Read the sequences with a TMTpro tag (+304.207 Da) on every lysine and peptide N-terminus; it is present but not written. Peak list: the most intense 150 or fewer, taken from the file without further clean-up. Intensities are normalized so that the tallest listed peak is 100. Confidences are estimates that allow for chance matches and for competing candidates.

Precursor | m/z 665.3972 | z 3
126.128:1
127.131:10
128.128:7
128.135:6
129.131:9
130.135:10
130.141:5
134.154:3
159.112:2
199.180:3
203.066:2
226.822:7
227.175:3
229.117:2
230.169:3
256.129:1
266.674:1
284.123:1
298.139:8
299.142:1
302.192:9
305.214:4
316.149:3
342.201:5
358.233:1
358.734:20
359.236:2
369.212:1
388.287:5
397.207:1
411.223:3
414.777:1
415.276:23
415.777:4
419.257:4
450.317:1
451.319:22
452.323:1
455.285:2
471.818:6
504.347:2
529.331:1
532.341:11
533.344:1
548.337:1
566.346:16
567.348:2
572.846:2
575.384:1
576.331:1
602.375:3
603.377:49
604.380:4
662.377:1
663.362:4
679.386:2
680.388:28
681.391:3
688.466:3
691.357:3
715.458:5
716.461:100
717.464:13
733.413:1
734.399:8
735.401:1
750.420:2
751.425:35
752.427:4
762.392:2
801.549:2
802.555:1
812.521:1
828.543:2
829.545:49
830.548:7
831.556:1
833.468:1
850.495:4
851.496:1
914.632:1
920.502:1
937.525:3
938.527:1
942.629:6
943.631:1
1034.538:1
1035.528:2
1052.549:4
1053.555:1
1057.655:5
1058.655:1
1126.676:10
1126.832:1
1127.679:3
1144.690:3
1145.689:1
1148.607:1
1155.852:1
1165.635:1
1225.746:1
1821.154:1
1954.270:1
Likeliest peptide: NLALLLDSVANDK
How sure: 99%
Calculated mass: 1993.1705 Da
Error: -0.4 ppm
Intensity explained: 81%
Cleavages seen: 12 of 12
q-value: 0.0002
Neutral mass: 1993.170 Da
Order not fixed by the main ion series: none
Fragment assignments:
- b4, 716.46
- b5, 829.55
- b3, 603.38
- y4, 751.43
- y3, 680.39
- y1, 451.32
- y2, 566.35
- b4 13C, 717.46
- b2, 532.34
- b8-H2O, 1126.68
- tag reporter, 127.13
- tag reporter, 130.14
- tag reporter, 129.13
- int. LDS-H2O, 298.14
- y4-NH3, 734.40
- b5 13C, 830.55
- tag reporter, 128.13
- b6, 942.63
- tag reporter, 128.14
- int. LLD, 342.20
- b7, 1057.66
- tag reporter, 130.14
- cleaved tag, 305.21
- b3 13C, 604.38
- y3-NH3, 663.36
- y4 13C, 752.43
- y7, 1052.55
- b1, 419.26
- y5, 850.50
- int. LL, 227.18
- y3 13C, 681.39
- y6, 937.53
- a4, 688.47
- b8-H2O 13C, 1127.68
- int. LDS, 316.15
- b8, 1144.69
- int. LL-CO, 199.18
- tag reporter, 134.15
- int. LD, 229.12
- a5, 801.55
- int. LLLD, 455.29
- y7-NH3, 1035.53
- int. DS, 203.07
- a2, 504.35
- y2 13C, 567.35
- y1 13C, 452.32
- a3, 575.38
- tag reporter, 126.13
- y5-NH3, 833.47
- b6 13C, 943.63
- y6-NH3, 920.50
- y8, 1165.64
- b7 13C, 1058.66
- y3-H2O, 662.38
- y4-H2O, 733.41
- y4-NH3 13C, 735.40
- y2-H2O, 548.34
- a6, 914.63
- b2 13C, 533.34
- y7-H2O, 1034.54
- y6 13C, 938.53
- y8-NH3, 1148.61
- a5 13C, 802.56
- b5-NH3, 812.52
- int. LDS-H2O 13C, 299.14
- y5 13C, 851.50
- b5 13C2, 831.56
- b8 13C, 1145.69
- y7 13C, 1053.56
- b9-H2O, 1225.75

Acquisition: Digestion protease: trypsin. Measurements were performed with Orbitrap Fusion Lumos as the instrument.